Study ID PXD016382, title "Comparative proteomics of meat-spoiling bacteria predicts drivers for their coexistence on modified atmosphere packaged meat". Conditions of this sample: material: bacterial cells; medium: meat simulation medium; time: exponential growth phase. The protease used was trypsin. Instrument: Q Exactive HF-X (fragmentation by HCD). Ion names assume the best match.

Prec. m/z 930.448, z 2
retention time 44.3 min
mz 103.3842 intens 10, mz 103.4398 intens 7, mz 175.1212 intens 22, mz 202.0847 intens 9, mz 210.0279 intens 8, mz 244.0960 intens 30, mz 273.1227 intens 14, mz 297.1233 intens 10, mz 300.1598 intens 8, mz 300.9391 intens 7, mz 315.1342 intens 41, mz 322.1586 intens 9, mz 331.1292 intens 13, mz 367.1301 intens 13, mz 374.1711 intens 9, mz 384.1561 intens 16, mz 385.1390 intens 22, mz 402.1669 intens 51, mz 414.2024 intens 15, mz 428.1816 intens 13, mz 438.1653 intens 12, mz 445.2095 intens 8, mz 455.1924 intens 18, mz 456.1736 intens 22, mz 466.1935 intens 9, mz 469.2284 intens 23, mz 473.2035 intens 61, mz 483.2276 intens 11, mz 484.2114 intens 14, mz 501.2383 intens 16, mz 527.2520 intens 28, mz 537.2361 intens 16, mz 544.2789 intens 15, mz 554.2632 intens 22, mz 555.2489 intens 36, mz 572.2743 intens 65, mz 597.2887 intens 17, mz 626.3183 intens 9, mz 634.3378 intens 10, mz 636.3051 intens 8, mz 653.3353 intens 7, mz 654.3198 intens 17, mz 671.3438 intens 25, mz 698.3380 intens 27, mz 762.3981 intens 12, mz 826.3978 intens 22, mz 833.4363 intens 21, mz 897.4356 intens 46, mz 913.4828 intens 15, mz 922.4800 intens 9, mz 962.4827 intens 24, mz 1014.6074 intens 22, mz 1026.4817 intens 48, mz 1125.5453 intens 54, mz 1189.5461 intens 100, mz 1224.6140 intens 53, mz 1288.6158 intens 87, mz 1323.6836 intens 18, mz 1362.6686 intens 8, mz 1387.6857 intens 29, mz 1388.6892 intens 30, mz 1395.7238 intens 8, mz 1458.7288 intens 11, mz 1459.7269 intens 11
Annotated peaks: y(1) +R (175.1212), y(2) +M[+15.9949] (322.1586), y(3) +F (469.2284), y(4) +Q (597.2887), y(5) +T (698.3380), y(6) +Q (826.3978), y(7) +A (897.4356), y(8) +E (1026.4817), y(9) +Y (1189.5461), y(10) +V (1288.6158), y(11) +V (1387.6857), y(12) +A (1458.7288), b(3) +ASN (273.1227), b(4) +E (402.1669), b(5) +A (473.2035), b(6) +V (572.2743), b(7) +V (671.3438), y(5)-CH4SO (634.3378), y(6)-CH4SO (762.3981), y(7)-CH4SO (833.4363), y(8)-CH4SO (962.4827), y(9)-CH4SO (1125.5453), y(10)-CH4SO (1224.6140), y(11)-CH4SO (1323.6836), b(4)-H2O (384.1561), b(4)-NH3 (385.1390), b(5)-H2O (455.1924), b(5)-NH3 (456.1736), b(6)-H2O (554.2632), b(6)-NH3 (555.2489), b(7)-H2O (653.3353), b(7)-NH3 (654.3198), a(4) (374.1711), a(5) (445.2095), a(6) (544.2789), int SN (202.0847), int NE (244.0960), int NEA-H2O (297.1233), int EAV (300.1598), int NEA (315.1342), int SNE (331.1292), int NEAV (414.2024), y(11) isotope (1388.6892), y(12) isotope (1459.7269)
Plausible peptides:
* ASNEAVVYEAQTQFM[+15.9949]R	firm
Theoretical neutral mass: 1858.8520 Da | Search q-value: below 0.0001 | Precursor neutral mass: 1858.881 Da | Order not fixed by the main ion series: A1-N3